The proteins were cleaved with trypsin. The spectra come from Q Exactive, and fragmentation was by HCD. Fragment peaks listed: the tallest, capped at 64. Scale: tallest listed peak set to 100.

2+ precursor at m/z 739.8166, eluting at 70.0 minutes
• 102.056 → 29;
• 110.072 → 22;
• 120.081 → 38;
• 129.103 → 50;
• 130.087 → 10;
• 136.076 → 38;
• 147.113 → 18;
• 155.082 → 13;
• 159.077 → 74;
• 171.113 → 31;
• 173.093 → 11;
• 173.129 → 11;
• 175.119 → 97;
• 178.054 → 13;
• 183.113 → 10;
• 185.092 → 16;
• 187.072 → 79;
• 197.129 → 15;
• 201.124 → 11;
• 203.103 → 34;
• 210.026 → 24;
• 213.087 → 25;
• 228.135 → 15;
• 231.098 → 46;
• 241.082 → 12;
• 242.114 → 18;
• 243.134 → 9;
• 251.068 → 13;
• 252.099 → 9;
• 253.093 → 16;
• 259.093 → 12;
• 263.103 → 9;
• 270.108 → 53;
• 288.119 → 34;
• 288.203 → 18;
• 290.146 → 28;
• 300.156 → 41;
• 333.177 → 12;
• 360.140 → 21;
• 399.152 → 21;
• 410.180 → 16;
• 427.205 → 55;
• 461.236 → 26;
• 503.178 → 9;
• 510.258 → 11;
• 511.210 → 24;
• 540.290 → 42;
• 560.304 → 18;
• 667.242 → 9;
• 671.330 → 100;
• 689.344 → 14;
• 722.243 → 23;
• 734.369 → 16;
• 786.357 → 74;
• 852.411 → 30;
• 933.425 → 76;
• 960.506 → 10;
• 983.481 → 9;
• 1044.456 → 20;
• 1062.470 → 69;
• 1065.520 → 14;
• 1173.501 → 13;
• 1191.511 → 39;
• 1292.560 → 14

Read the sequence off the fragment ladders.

Since the precursor at m/z 739.8166 has charge 2+, its neutral mass is 1477.619 Da.

With water plus a proton (19.018) as the starting point, the y ladder from the C-terminus reads:
y1 175.119: +156.101 = R
y2 290.146: +115.027 = D
y3 427.205: +137.059 = H
y4 540.290: +113.085 = L/I
y5 671.330: +131.040 = M
y6 786.357: +115.027 = D
y7 933.425: +147.068 = F
y8 1062.470: +129.045 = E
y9 1191.511: +129.041 = E
y10 1292.560: +101.049 = T
Last y ion to MH+: 186.07 = a gap (could be W, or A + D, or E + G, in either order)

b series, N-terminal end first, starting from the mass of a proton (1.007):
b? 187.072: +186.065 = a gap (could be W, or A + D, or E + G, in either order)
b? 288.119: +101.047 = T

These steps get as far as [186.065]TEEFDMLHDR, leaving the gaps open. Each L may be isoleucine.

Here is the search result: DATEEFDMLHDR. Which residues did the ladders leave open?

Gap 186.065 -> DA (186.064)
Its calculated mass is 1477.614 Da, and the precursor gives 1477.619.

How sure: 99%
Peaks accounted for: 671.330 -> y5, 175.119 -> y1, 187.072 -> b2, 933.425 -> y7, 159.077 -> a2, 786.357 -> y6, 1062.470 -> y8, 427.205 -> y3, 270.108 -> b3-18, 231.098 -> int. TE, 540.290 -> y4, 1191.511 -> y9, 120.081 -> imm. F, 288.119 -> b3, 203.103 -> int. TE-28, 102.056 -> imm. E, 290.146 -> y2, 213.087 -> int. TE-18, 110.072 -> imm. H, 399.152 -> b4-18, 360.140 -> int. TEE, 1044.456 -> y8-18, 410.180 -> y3-17, 253.093 -> int. HD, 1292.560 -> y10, 1173.501 -> y9-18, 155.082 -> int. AT-18, 241.082 -> int. EE-18, 259.093 -> int. EE, 173.093 -> int. AT, 263.103 -> int. FD